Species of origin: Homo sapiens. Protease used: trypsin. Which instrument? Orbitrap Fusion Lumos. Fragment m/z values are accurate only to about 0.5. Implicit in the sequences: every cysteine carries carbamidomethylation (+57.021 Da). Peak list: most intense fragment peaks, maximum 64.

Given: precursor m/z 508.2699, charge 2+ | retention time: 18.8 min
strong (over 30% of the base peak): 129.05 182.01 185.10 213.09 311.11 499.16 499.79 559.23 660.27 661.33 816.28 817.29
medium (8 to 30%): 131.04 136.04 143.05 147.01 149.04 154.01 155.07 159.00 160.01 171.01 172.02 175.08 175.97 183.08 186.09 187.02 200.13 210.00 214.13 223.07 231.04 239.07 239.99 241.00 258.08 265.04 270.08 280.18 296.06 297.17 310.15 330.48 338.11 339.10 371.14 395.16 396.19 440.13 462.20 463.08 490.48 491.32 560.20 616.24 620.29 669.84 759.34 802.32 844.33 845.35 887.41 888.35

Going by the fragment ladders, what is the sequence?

Converting the precursor at m/z 508.2699 (2+) to neutral mass gives 1014.525 Da.

Here is the y series, read from the C-terminus and starting from water plus a proton (19.018):
y1 175.08: +156.06 = R
y3 462.20: +287.12 = tentatively M + R, or T + W, order unknown
y4 559.23: +97.03 = P
y5 660.27: +101.04 = T
y6 759.34: +99.07 = V
y7 816.28: +56.94 = G
y8 887.41: +71.13 = A
Last y -> MH+ (whole peptide): 128.12 = K/Q

Together the steps give (K/Q)AGVTP[287.12 Da]R, with each open stretch written as its mass.

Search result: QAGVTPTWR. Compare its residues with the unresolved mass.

The gap of 287.12 is TW, calculated 287.127.
Calculated mass 1014.525 Da; observed 1014.525 Da.

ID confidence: very high, 99%
Labelled peaks: 159.00 -> imm. W; 172.02 -> a2; 175.08 -> y1; 182.01 -> b2-H2O; 200.13 -> b2; 239.07 -> b3-H2O; 280.18 -> y4(2+); 338.11 -> b4-H2O; 339.10 -> b4-NH3; 440.13 -> b5-NH3; 462.20 -> y3; 499.16 -> prec-H2O(2+); 559.23 -> y4; 560.20 -> y4 isotope; 660.27 -> y5; 661.33 -> y5 isotope; 759.34 -> y6; 816.28 -> y7; 817.29 -> y7 isotope; 887.41 -> y8; 888.35 -> y8 isotope